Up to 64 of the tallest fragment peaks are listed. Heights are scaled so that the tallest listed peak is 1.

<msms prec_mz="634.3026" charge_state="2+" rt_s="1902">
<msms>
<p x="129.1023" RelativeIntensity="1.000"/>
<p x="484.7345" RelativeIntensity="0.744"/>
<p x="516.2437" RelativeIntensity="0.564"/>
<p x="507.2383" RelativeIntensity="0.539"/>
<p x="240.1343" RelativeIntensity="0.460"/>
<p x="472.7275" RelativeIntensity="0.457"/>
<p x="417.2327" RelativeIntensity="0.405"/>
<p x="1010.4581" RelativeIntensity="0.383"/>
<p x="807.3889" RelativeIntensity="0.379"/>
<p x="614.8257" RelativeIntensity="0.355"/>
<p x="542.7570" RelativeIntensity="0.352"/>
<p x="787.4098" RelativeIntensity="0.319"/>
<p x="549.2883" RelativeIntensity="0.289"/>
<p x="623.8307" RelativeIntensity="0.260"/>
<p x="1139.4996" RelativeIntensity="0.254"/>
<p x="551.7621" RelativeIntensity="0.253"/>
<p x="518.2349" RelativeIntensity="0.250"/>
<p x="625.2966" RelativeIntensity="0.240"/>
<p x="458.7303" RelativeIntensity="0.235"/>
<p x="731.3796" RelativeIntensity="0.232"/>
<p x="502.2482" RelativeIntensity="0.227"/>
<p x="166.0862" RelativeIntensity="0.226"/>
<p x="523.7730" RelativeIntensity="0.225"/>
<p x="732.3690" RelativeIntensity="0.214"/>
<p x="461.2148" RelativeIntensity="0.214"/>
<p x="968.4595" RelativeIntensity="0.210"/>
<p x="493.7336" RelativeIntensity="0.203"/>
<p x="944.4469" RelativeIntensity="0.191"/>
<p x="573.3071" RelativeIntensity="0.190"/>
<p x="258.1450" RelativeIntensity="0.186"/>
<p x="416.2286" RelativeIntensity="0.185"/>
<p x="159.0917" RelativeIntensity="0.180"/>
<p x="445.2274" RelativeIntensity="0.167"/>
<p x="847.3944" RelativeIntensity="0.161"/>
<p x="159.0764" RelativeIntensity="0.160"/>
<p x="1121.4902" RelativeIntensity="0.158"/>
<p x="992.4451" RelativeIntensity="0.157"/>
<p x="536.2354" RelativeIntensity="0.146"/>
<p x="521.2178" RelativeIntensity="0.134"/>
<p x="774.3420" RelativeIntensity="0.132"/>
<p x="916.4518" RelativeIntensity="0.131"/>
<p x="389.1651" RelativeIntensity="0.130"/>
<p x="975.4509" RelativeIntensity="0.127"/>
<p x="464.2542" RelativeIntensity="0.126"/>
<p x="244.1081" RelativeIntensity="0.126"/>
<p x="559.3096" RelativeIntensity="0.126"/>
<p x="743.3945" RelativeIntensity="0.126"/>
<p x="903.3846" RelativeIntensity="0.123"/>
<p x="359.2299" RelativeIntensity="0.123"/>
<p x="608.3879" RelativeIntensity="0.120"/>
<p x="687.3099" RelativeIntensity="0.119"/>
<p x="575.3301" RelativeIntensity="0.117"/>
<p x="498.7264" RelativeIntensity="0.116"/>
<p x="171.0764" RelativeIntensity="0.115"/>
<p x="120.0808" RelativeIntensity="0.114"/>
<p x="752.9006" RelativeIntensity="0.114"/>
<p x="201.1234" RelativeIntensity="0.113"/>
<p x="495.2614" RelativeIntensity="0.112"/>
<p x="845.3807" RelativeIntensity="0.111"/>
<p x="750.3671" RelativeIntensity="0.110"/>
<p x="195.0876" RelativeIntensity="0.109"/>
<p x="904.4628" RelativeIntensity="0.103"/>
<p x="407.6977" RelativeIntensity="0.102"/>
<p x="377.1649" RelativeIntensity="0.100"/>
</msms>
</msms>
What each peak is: 120.0808 = imm(F); 159.0764 = internal-SA; 166.0862 = y1; 195.0876 = internal-GH; 240.1343 = b2-H2O; 258.1450 = b2; 461.2148 = y4; 472.7275 = b8(2+); 507.2383 = b9-H2O(2+); 516.2437 = b9(2+); 518.2349 = y5; 536.2354 = b4; 542.7570 = b10-H2O(2+); 551.7621 = b10(2+); 625.2966 = prec-H2O(2+); 732.3690 = y7; 750.3671 = b6; 807.3889 = b7; 847.3944 = y8; 916.4518 = a8; 944.4469 = b8; 992.4451 = y9-H2O; 1010.4581 = y9; 1121.4902 = y10-H2O; 1139.4996 = y10
First choice: KEYDTLGHSAF, probability 99%
Modified residues: none
Molecular formula: C57H82N14O19
Precursor mass error: +2.0 ppm
Share of listed intensity explained: 44%
Bonds covered: 9 of 10
Species: Homo sapiens
Measured neutral mass: 1266.591 Da
Termini: one end was not made by the enzyme

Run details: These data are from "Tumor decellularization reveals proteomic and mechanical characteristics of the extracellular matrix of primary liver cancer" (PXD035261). Sample source (organism): Homo sapiens. The digest was prepared with trypsin. How were the spectra acquired? On Orbitrap Fusion Lumos, using HCD.